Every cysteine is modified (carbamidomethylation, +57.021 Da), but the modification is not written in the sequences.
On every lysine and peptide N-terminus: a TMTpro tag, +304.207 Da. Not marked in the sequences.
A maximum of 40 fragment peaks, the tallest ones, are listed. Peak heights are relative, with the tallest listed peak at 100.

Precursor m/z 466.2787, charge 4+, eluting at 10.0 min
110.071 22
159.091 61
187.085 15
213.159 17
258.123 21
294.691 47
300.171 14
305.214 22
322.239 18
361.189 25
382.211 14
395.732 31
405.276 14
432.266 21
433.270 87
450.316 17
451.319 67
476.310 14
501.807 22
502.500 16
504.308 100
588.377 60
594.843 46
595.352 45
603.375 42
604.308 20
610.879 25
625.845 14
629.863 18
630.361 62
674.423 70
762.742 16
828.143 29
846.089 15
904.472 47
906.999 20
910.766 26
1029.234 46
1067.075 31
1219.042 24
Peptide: QAVAWLVAMHK
Certainty: near certain
Mods: only the fixed ones; Elemental formula: C74[13C]14H142N18[15N]4O19S; Theoretical neutral mass: 1861.0893 Da; Matched intensity: 62%; Bonds covered: 8 of 10; Source protein: Zinc finger FYVE domain-containing protein 21 (ZFYVE21, Q9BQ24); Residues: 213-223; Protein's organism: Homo sapiens
Interpreted peaks:
  451.319 y1+ +K
  588.377 y2+ +H
  294.691 y2++
  395.732 y4++ +AM
  501.807 y6++ +LV
  594.843 y7++ +W
  630.361 y8++ +A
  433.270 b1+ +Q
  504.308 b2+ +A
  603.375 b3+ +V
  674.423 b4+ +A
  405.276 a1+
  476.310 a2+
  213.159 int(LV)
  258.123 int(AW)
  300.171 int(WL)
  110.071 imm H
  159.091 imm W
  305.214 intact tag

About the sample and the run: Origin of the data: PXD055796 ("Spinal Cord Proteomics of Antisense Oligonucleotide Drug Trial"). Biological source: Homo sapiens. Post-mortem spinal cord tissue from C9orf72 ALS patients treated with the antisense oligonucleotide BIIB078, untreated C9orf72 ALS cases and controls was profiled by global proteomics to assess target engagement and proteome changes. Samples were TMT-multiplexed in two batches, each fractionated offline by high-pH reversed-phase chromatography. The sample: run type: fraction series; material: spinal cord tissue; extract: high-pH reversed-phase peptide fraction; fraction: 49. The proteins were cleaved with trypsin. Instrument = Orbitrap Astral; fragmentation = HCD.